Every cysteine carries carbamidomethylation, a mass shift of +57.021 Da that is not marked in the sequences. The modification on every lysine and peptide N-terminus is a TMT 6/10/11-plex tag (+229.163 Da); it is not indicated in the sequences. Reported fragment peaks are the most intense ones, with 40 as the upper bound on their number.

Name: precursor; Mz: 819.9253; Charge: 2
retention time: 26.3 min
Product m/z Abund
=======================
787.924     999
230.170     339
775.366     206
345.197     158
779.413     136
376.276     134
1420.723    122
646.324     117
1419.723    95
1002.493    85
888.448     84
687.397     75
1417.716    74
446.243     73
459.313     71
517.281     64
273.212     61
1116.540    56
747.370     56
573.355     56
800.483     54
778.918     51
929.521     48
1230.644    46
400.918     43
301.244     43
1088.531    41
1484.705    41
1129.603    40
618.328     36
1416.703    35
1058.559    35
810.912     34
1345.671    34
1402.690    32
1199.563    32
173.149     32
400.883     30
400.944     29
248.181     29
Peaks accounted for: precursor-CH4SO++ at 787.924; tag ion at 230.170; b5+ at 775.366; b1+ at 345.197; y1+ at 376.276; b4+ at 646.324; b7+ at 1002.493; b6+ at 888.448; y4-CH4SO+ at 687.397; b2+ at 446.243; y2-CH4SO+ at 459.313; b3+ at 517.281; b8+ at 1116.540; a5+ at 747.370; y3-CH4SO+ at 573.355; y5-CH4SO+ at 800.483; y6-CH4SO+ at 929.521; y9-CH4SO+ at 1230.644; y8-CH4SO+ at 1129.603; a4+ at 618.328; precursor-H2O++ at 810.912
Putative IDs: {"DTAEEINNM(ox)K": 0.99}
Modified residues: oxidation on M9 | Formula: C62[13C]8H117N15[15N]2O25S | Theoretical neutral mass: 1637.8336 Da | Protein: BRCA1-associated protein (Brap, A6J1D1) | Location: 432-441 | Organism: Rattus norvegicus | Observed mass: 1637.836 Da | Residues whose order the peaks leave open: none

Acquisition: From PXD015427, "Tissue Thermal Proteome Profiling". The analysed material came from Rattus norvegicus. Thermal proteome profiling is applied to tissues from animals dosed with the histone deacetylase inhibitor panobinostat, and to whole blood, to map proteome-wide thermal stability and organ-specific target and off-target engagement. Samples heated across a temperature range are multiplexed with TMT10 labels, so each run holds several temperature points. The protease used was trypsin. Instrument used: Q Exactive. Fragmentation used: HCD.